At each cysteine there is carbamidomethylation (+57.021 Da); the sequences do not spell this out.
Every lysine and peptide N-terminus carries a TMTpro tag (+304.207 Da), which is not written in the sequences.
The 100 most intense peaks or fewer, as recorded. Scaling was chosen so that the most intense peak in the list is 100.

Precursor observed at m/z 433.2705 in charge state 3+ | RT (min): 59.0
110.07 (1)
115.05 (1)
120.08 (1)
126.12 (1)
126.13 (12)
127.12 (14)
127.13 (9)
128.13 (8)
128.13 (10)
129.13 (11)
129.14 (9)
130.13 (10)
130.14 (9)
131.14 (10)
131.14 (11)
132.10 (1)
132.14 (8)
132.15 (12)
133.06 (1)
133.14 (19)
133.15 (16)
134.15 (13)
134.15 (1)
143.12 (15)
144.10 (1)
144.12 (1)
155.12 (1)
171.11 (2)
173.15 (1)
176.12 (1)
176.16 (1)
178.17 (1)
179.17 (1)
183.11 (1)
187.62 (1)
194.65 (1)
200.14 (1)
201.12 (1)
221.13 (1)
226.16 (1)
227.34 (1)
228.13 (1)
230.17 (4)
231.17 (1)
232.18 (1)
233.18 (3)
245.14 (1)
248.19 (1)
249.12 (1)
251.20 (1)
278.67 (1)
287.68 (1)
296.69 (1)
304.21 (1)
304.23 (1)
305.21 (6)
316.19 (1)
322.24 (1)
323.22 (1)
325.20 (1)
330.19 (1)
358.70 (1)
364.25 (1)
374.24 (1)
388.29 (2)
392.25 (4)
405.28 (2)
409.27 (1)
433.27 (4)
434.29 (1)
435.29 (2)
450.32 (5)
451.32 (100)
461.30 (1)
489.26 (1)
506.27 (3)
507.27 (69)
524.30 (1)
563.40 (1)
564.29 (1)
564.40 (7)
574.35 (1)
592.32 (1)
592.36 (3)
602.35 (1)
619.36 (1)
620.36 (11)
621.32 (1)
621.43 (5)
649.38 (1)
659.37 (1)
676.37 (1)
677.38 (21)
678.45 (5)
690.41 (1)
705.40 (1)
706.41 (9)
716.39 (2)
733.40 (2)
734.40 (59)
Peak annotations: y1 (451.32) | y1++ (226.16) | y2 (564.40) | y3 (621.43) | y4 (678.45) | b1 (392.25) | b2 (507.27) | b3 (620.36) | b4 (677.38) | b5 (734.40) | b2-H2O (489.26) | b3-H2O (602.35) | b4-H2O (659.37) | b5-H2O (716.39) | a1 (364.25) | a3 (592.36) | a4 (649.38) | a5 (706.41) | prec+++ (433.27) | internal GG (115.05) | internal LG-CO (143.12) | internal LG (171.11) | internal LGG (228.13) | cleaved tag (305.21) | reporter (126.12) | reporter (126.13) | reporter (127.12) | reporter (127.13) | reporter (128.13) | reporter (128.13) | reporter (129.13) | reporter (129.14) | reporter (130.13) | reporter (130.14) | reporter (131.14) | reporter (131.14) | reporter (132.14) | reporter (132.15) | reporter (133.14) | reporter (133.15) | reporter (134.15) | reporter (134.15) | internal LG-CO iso1 (144.12)
Call: SDLGGIK - firm, 99%
Molecular formula: C45[13C]14H102N10[15N]4O17; Theoretical neutral mass: 1296.7898 Da; Bond coverage: 6 of 6; Protein match: Cathepsin D (Ctsd, P24268); Location: 162-168; Order not fixed by the main ion series: none

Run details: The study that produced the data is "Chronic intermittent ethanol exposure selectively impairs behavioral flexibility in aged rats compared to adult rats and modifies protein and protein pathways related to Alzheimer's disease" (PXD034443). The sample is from Rattus norvegicus. Recorded for this sample: material: hippocampus; time: young adult (8 weeks old at start); tmt mix: ethanol gavage and water gavage rats; fraction: 5. Proteolysis: trypsin. Instrument = Q Exactive HF.